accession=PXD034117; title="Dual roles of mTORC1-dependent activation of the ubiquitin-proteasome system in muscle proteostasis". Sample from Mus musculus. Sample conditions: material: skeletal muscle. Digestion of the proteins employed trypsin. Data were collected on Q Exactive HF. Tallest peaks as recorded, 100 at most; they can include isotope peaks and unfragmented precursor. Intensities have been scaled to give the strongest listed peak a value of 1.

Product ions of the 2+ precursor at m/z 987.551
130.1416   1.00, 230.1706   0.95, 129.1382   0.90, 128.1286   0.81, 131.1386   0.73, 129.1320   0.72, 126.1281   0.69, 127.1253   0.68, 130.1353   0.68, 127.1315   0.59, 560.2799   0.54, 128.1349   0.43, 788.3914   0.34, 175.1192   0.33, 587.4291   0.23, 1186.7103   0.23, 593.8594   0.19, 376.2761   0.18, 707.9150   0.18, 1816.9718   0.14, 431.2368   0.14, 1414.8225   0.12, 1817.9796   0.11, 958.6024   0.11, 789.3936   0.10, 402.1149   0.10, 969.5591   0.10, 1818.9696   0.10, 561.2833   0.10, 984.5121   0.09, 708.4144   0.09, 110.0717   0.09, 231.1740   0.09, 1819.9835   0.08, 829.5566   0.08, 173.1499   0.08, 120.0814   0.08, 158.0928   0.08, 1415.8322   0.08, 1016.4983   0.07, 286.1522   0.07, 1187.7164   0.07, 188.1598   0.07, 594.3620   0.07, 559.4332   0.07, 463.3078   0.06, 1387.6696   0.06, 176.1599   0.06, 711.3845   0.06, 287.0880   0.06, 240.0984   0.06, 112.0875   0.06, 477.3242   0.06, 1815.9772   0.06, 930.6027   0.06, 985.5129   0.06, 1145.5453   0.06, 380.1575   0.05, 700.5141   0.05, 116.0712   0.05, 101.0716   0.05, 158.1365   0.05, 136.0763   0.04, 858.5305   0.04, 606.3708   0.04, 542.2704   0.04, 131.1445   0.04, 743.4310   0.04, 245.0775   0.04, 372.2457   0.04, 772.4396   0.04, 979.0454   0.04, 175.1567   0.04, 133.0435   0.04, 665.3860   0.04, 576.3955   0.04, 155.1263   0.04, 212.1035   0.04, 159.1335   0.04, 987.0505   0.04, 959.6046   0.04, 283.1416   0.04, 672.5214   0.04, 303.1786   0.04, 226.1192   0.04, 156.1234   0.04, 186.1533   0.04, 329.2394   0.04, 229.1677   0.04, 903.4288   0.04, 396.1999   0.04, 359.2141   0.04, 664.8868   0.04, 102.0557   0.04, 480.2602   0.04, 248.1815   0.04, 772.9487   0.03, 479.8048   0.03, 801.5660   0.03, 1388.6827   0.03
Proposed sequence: [TMT6plex]-K[TMT6plex]LEELDLDEQQR (very strong, 99%)
Mods: a TMT 6/10/11-plex tag on the N-terminus and a TMT 6/10/11-plex tag on K1
Elemental formula: C79[13C]8H146N20[15N]2O29
Calculated mass: 1973.0835 Da
Explained intensity: 81%
Bonds covered: 9 of 11
What each peak is:
101.0716: Imm-Q
102.0557: Imm-E
112.0875: Imm-R-NH3
126.1281: tag reporter
127.1253: tag reporter
127.1315: tag reporter
128.1286: tag reporter
128.1349: tag reporter
129.1320: tag reporter
129.1382: tag reporter
130.1353: tag reporter
130.1416: tag reporter
131.1386: tag reporter
131.1445: tag reporter
158.0928: y1-NH3+
175.1192: y1+
230.1706: tag ion
231.1740: tag ion isotope
245.0775: DE internal
286.1522: y2-NH3+
303.1786: y2+
431.2368: y3+
542.2704: y4-H2O+
559.4332: a1+
560.2799: y4+
561.2833: y4+ isotope
587.4291: b1+
593.8594: b6++
594.3620: b6++ isotope
672.5214: a2+
700.5141: b2+
707.9150: b8++
708.4144: b8++ isotope
772.4396: b9++
788.3914: y6+
789.3936: y6+ isotope
801.5660: a3+
829.5566: b3+
930.6027: a4+
958.6024: b4+
959.6046: b4+ isotope
979.0454: p-NH3++
1016.4983: y8+
1145.5453: y9+
1186.7103: b6+
1187.7164: b6+ isotope
1387.6696: y11+
1388.6827: y11+ isotope
1414.8225: b8+
1415.8322: b8+ isotope